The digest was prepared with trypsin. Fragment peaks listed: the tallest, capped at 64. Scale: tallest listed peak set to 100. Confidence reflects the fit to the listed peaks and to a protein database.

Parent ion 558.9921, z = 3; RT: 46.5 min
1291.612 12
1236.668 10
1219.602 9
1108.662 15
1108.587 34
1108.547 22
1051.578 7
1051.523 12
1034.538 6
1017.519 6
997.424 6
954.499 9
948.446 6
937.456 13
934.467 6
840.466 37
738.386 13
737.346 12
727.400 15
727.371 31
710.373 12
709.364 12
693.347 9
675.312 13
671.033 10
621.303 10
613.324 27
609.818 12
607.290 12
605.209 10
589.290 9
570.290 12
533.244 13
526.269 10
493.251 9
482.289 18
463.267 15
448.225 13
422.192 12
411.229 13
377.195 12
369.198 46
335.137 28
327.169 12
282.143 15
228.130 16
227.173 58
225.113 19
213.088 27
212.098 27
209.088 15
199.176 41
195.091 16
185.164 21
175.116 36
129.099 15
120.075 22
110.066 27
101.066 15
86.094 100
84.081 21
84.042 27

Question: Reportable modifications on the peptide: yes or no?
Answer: No modification to report.

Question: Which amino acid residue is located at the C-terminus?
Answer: Residue: arginine (R).

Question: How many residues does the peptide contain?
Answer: Residue count: 15.

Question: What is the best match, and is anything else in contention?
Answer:
#1 ILVIQGPNLNMLGHR: secure, 99%

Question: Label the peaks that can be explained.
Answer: imm(L/I) (86.094) | b2 (227.173) | y3 (369.198) | a2 (199.176) | y7 (840.466) | y1 (175.116) | y10 (1108.587) | y6 (727.371) | imm(Q-NH3) (84.042) | y5 (613.324) | y4 (482.289) | internal GH (195.091) | y8-NH3 (937.456) | y9 (1051.523) | y9++ (526.269) | y11 (1236.668) | y8 (954.499) | y11-NH3 (1219.602) | y9-NH3 (1034.538)